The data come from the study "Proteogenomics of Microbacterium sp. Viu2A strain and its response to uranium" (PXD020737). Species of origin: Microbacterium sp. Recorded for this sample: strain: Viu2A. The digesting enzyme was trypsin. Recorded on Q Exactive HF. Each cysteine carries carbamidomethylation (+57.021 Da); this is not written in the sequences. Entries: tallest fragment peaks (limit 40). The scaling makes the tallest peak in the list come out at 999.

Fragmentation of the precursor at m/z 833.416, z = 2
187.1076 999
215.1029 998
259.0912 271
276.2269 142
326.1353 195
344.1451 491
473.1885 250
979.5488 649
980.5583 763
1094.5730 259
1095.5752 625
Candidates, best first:
#1 DVEEVDPSSTLALYK | 0.90
Chemical formula: C73H116N16O28 | Calculated monoisotopic mass: 1664.8145 Da | Explained intensity: 86% | Backbone bonds with an ion: 5 of 14
Assignments: 187.11 [a2+], 215.10 [b2+], 259.09 [EE internal], 326.14 [b3-H2O+], 344.15 [b3+], 473.19 [b4+], 979.55 [y9+], 980.56 [y9+ isotope], 1094.57 [y10+]